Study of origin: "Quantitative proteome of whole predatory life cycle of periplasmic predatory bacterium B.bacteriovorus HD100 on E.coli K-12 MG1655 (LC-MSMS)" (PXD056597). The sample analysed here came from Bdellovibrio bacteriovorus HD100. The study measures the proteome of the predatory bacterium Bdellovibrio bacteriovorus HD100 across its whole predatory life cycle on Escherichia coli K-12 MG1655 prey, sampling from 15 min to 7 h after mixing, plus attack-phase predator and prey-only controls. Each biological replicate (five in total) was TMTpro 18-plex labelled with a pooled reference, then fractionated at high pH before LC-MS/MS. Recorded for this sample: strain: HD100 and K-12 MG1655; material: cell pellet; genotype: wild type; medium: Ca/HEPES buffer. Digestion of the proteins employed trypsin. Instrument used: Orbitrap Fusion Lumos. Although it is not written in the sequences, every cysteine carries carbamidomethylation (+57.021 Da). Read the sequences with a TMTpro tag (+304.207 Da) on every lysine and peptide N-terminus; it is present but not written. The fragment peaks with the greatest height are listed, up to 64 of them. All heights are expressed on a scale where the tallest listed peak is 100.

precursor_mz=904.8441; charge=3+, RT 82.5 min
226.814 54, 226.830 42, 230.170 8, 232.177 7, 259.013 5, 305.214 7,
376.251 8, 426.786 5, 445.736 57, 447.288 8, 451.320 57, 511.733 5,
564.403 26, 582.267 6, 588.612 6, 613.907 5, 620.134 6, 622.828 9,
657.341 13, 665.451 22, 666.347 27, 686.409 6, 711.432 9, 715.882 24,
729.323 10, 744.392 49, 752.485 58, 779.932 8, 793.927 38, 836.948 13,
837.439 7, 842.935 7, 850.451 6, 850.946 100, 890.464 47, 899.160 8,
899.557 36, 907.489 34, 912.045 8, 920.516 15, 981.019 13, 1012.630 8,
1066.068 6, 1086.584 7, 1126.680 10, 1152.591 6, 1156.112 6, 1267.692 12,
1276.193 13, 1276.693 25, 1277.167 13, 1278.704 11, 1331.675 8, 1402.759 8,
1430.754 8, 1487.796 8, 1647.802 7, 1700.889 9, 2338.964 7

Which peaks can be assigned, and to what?
451.320 (y1+ +K); 564.403 (y2+ +L); 665.451 (y3+ +T); 752.485 (y4+ +S); 899.557 (y5+ +F); 1012.630 (y6+ +L); 1126.680 (y7+ +N); 376.251 (b1+ +A); 890.464 (b5+); 445.736 (b5++); 1086.584 (b7+ +PV); 622.828 (b9++ +TG); 1331.675 (b10+ +S); 666.347 (b10++); 1430.754 (b11+ +V); 715.882 (b11++); 744.392 (b12++ +G); 793.927 (b13++ +V); 1700.889 (b14+ +N); 850.946 (b14++); 907.489 (b15++ +L); 981.019 (b16++ +F); 657.341 (b10-H2O++); 1066.068 (b18-H2O++); 1402.759 (a11+); 899.160 (precursor-NH3+++); 305.214 (tag ion)

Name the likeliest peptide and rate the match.
ADRQDPVTGSVGVNLFSTLK
How sure: 99%
Lower-ranked matches: none in contention

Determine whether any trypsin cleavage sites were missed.
Cleavage did not occur after R3; the total is 1.

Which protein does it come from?
FgL, flagellar protein (flgL, Q6MQD2), residues 240 to 259.

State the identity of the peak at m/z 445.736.
m/z 445.736: b5++, the first 5 residues (ADRQD), charge 2+.

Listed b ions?
b1, b5, b7, b9, b10, b11, b12, b13, b14, b15 and b16.